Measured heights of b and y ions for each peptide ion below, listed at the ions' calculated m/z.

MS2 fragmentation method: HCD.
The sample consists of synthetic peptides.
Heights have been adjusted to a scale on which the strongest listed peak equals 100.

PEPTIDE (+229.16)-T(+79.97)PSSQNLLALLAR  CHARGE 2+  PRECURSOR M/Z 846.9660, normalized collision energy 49
175.119	100	y1
246.156	21	y2
359.240	16	y3
411.184	27	b1
472.324	17	y4
543.361	22	y5
595.269	2	b3
656.445	17	y6
769.529	11	y7
883.572	11	y8
924.403	8	b6
1011.631	7	y9
1098.663	8	y10
1185.695	12	y11
1282.748	18	y12

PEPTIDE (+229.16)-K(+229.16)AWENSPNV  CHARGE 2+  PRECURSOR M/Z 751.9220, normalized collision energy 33
232.129	12	y2
329.182	77	y3
416.214	12	y4
487.297	27	b4(2+)
544.319	52	b5(2+)
587.428	15	b1
587.835	100	b6(2+)
636.361	10	b7(2+)
658.465	10	b2
693.383	79	b8(2+)
844.545	9	b3
973.587	13	b4
1087.630	29	b5
1174.662	39	b6

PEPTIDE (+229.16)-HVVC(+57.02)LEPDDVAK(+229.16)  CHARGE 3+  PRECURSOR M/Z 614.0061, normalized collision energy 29
283.187	5	b3(2+)
363.202	74	b4(2+)
367.229	10	b1
376.276	27	y1
419.744	25	b5(2+)
437.248	100	y6(2+)
447.313	83	y2
466.298	17	b2
484.265	70	b6(2+)
501.769	3	y7(2+)
532.792	2	b7(2+)
546.381	20	y3
565.366	31	b3
590.305	2	b8(2+)
647.819	20	b9(2+)
661.408	23	y4
697.353	5	b10(2+)
725.397	22	b4
776.435	14	y5
838.481	20	b5
873.488	98	y6
967.523	64	b6
1002.531	9	y7
1115.615	1	y8

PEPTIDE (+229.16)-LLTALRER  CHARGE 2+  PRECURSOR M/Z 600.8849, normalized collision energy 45
175.119	100	y1
304.162	17	y2
343.254	74	b1
449.308	12	b6(2+)
456.338	35	b2
557.386	46	b3
628.423	51	b4
644.384	4	y5
741.507	20	b5
745.432	5	y6
858.516	6	y7
897.608	5	b6

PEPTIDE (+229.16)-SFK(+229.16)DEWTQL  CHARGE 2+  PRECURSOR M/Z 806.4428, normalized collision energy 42
132.102	4	y1
260.160	3	y2
317.202	22	b1
361.208	1	y3
464.271	13	b2
468.781	100	b4(2+)
533.303	68	b5(2+)
626.342	20	b6(2+)
676.866	10	b7(2+)
740.895	5	b8(2+)
821.529	2	b3
936.555	17	b4
1065.598	9	b5
1148.615	1	y7
1251.677	2	b6
1295.683	2	y8
1352.725	1	b7

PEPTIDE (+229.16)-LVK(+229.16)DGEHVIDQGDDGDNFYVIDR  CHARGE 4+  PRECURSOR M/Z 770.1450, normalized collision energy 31
175.119	26	y1
290.146	7	y2
333.184	5	y5(2+)
403.230	33	y3
413.248	88	b7(3+)
446.271	52	b8(3+)
457.807	14	b4(2+)
483.966	21	b9(3+)
502.298	48	y4
522.308	77	b10(3+)
550.839	52	b6(2+)
564.994	27	b11(3+)
584.002	21	b12(3+)
619.369	100	b7(2+)
622.344	24	b13(3+)
660.686	20	b14(3+)
665.362	62	y5
668.903	65	b8(2+)
679.693	15	b15(3+)
718.036	38	b16(3+)
725.445	42	b9(2+)
756.050	48	b17(3+)
782.959	71	b10(2+)
805.073	22	b18(3+)
812.430	24	y6
846.988	13	b11(2+)
875.499	6	b12(2+)
926.473	33	y7
933.012	17	b13(2+)
1041.500	16	y8
1076.550	13	b16(2+)
1098.521	20	y9
1133.571	16	b17(2+)
1213.548	20	y10
1328.575	8	y11
1385.597	20	y12
1628.682	8	y14

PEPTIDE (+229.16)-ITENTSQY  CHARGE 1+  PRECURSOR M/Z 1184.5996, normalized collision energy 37
310.140	2	y2
343.254	100	b1
444.302	57	b2
573.345	72	b3
687.387	76	b4
788.435	31	b5
875.467	24	b6
1003.526	9	b7

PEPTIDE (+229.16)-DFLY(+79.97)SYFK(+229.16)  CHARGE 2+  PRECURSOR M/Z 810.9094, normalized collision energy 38
345.197	99	b1
376.276	100	y1
492.266	51	b2
523.344	38	y2
605.350	43	b3
686.407	21	y3
773.440	32	y4
848.379	22	b4
935.411	15	b5
1016.469	18	y5
1098.475	12	b6
1129.553	11	y6
1245.543	6	b7
1276.622	15	y7

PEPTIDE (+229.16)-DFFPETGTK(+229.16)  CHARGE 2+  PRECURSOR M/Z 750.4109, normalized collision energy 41
345.197	100	b1
376.276	27	y1
431.248	1	y6(2+)
477.323	11	y2
492.266	79	b2
534.345	23	y3
635.393	32	y4
639.334	52	b3
736.387	3	b4
764.435	9	y5
861.488	62	y6
865.429	9	b5
966.477	4	b6
1008.556	9	y7
1023.498	3	b7
1124.546	2	b8
1155.625	6	y8

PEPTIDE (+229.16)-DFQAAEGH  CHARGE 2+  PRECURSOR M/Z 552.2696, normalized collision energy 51
156.077	100	y1
213.098	24	y2
342.141	1	y3
345.197	44	b1
492.266	25	b2
620.324	43	b3
691.361	17	b4
762.398	5	b5